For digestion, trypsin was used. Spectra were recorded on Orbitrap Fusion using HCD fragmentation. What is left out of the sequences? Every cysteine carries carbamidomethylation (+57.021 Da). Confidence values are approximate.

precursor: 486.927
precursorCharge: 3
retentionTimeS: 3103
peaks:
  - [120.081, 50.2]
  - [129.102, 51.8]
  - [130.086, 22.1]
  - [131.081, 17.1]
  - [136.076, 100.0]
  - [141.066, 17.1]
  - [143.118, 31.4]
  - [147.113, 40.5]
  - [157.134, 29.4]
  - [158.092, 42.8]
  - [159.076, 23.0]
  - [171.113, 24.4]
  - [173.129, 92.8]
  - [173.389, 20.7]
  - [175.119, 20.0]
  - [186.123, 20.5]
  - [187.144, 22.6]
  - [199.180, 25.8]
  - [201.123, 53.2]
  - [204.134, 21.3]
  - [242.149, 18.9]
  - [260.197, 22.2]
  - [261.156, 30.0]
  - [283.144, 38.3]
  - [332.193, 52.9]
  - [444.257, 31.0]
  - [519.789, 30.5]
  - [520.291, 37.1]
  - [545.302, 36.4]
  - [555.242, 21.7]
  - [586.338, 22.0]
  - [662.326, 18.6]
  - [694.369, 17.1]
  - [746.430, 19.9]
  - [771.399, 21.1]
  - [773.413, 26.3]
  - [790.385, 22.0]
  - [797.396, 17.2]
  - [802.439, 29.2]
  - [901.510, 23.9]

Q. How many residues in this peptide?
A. Residue count: 15.

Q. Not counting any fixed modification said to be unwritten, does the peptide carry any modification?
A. None to report.

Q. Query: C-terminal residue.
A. Lysine (K).

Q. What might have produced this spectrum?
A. ASYVHGVTVNVAGGK
How sure: high

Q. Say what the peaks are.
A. y1-H2O 129.102, y1-NH3 130.086, y3(2+) 131.081, imm Y 136.076, b2-H2O 141.066, y1 147.113, b2 159.076, y2-H2O 186.123, y2 204.134, y3 261.156, y4 332.193, y11(2+) 519.789, y11(2+)+i 520.291, y6 545.302, y14(2+) 694.369, b8-H2O 797.396, y10 901.510